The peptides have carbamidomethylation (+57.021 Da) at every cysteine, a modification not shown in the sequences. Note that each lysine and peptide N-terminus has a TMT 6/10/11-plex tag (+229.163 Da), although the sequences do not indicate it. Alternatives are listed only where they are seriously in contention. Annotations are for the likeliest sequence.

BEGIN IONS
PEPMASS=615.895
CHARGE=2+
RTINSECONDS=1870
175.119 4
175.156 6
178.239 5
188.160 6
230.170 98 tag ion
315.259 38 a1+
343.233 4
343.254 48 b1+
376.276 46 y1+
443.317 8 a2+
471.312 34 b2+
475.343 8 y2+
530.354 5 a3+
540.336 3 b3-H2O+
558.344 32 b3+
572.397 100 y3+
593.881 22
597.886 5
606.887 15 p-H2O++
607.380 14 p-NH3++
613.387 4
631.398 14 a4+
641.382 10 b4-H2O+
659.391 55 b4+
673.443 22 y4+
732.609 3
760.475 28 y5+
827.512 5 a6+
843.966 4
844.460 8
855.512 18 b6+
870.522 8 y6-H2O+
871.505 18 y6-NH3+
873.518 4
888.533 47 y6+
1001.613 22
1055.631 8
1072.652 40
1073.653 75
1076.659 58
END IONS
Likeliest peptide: IQSTPVK [99%]
Mods: only the fixed ones
Formula: C50[13C]8H101N11[15N]2O15
Theoretical neutral mass: 1229.7749 Da
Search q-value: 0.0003
Organism: Felis catus
Measured neutral mass: 1229.775 Da
Stretches of unproven order: none

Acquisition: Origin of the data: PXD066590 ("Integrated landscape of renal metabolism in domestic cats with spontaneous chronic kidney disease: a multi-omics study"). Organism of origin: Felis catus. Digestion of the proteins employed trypsin. The experiment used Orbitrap Fusion Lumos as its mass spectrometer.